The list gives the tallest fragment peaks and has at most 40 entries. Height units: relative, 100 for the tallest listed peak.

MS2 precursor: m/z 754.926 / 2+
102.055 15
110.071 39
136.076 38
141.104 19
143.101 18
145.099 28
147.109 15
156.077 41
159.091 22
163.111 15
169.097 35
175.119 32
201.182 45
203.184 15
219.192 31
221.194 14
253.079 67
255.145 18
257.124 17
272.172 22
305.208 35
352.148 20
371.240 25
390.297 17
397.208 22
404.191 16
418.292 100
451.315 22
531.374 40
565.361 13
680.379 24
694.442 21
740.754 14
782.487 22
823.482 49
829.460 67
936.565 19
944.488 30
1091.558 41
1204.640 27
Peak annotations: 102.055 -> imm. E, 175.119 -> y1, 255.145 -> y2-17, 272.172 -> y2, 371.240 -> y3, 565.361 -> b2, 829.460 -> y7, 944.488 -> y8, 1091.558 -> y9
Proposed sequence: [iTRAQ8plex]-IFN[Deamidated]MVVEVPR
Certainty: 98%
Calculated mass: 1507.8375 Da
Backbone bonds with an ion: 6 of 9

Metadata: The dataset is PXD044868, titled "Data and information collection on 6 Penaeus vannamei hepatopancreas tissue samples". This one is from Penaeus vannamei. Conditions of this sample: material: hepatopancreas; treatment: white spot syndrome virus infection; time: 12 h post infection. Digestion of the proteins employed trypsin. Spectrometer: Q Exactive HF.